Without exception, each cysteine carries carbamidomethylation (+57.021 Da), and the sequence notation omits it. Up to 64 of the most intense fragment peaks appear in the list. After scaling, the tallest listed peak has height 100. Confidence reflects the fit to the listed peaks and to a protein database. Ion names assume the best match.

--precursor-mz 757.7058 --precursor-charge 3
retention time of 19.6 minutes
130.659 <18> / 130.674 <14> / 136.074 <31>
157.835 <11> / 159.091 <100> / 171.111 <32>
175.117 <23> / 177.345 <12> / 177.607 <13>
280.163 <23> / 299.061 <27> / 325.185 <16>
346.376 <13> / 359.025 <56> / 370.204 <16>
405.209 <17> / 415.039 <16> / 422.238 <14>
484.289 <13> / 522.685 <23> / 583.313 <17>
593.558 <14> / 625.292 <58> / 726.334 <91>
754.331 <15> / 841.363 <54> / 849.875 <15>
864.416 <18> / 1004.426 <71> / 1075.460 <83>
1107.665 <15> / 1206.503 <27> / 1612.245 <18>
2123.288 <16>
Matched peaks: y1 175.117, y3 405.209, y5 625.292, y6 726.334, y7 841.363, y8 1004.426, y9 1075.460, y10 1206.503, b2 171.111, GAPV internal 325.185, Y immonium 136.074, W immonium 159.091
Ranking:
1. VAIAGAPVTVWMAYDTGYTER, 0.90
Calculated monoisotopic mass: 2270.1042 Da
Error: -3.8 ppm
Explained intensity: 60%
Backbone bonds with an ion: 9 of 20
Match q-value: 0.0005
Protein: Dipeptidyl peptidase 9 (DPP9, Q86TI2)
Location: 749-769
Protein's organism: Homo sapiens

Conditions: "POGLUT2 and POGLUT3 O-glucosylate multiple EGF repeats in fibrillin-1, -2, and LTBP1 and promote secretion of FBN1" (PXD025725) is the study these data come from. The sample originates from Homo sapiens. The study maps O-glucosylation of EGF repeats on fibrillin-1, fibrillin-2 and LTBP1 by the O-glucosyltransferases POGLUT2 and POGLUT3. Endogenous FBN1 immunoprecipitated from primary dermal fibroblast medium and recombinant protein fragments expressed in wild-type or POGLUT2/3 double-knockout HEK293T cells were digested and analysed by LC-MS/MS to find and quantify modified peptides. Conditions of this sample: strain: HEK293T; material: recombinant protein purified from conditioned medium; genotype: wild type; protein: LTBP1. Digestion was done with trypsin. The peptide ions were fragmented by HCD; the mass spectrometer was Q Exactive.